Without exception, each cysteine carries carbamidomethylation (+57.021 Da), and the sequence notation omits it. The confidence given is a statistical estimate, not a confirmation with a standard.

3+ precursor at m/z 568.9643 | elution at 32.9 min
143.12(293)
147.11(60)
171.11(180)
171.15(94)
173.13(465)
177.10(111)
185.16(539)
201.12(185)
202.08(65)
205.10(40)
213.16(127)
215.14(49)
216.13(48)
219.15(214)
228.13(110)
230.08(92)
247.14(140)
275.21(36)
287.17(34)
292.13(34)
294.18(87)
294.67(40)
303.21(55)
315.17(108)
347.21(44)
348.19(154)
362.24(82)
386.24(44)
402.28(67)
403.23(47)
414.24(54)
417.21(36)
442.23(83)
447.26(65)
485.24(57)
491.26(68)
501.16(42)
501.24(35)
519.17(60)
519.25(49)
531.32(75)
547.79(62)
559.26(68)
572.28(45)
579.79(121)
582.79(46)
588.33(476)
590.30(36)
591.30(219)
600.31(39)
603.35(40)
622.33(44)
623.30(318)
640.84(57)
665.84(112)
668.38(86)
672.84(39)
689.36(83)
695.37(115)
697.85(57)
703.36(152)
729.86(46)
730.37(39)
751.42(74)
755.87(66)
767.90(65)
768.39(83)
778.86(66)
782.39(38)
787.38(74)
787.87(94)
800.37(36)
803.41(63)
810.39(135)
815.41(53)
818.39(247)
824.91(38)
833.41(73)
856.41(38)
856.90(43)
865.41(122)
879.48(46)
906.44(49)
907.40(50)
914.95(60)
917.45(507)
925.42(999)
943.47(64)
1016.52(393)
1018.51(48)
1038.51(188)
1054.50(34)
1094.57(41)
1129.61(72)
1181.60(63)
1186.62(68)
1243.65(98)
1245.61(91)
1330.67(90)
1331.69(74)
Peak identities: [(147.11, "y1+ +K"), (275.21, "y2+ +K"), (362.24, "y3+ +S"), (588.33, "y5+ +PE"), (294.67, "y5++"), (703.36, "y6+ +D"), (818.39, "y7+ +D"), (917.45, "y8+ +V"), (1016.52, "y9+ +V"), (1129.61, "y10+ +L"), (1186.62, "y11+ +G"), (1243.65, "y12+ +G"), (622.33, "y12++"), (1330.67, "y13+ +S"), (665.84, "y13++"), (767.90, "y15++ +GF"), (803.41, "y16++ +A"), (171.11, "b2+ +VA"), (228.13, "b3+ +G"), (519.25, "b6+ +FSG"), (689.36, "b8+ +GL"), (800.37, "y7-H2O+"), (730.37, "y14-H2O++"), (501.24, "b6-H2O+"), (143.12, "a2+"), (202.08, "int(SGG)"), (292.13, "int(GFS)"), (315.17, "int(SGGL)"), (442.23, "int(PESK)"), (768.39, "y15++ isotope")]
Candidate: VAGFSGGLVVDDPESKK
P(correct): 99%
Mods: none | Explained intensity: 35% | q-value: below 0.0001 | Protein match: 18S rRNA (guanine(1575)-N(7))-methyltransferase (BUD23, P25627) | Position in protein: 175-191 | Species: Saccharomyces cerevisiae

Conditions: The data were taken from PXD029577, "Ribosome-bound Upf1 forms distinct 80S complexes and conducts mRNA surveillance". Source organism: Saccharomyces cerevisiae. Sample details: method: Orbitrap Fusion Lumos, C-terminal FLAG tag dataset. Protease for the digest: trypsin.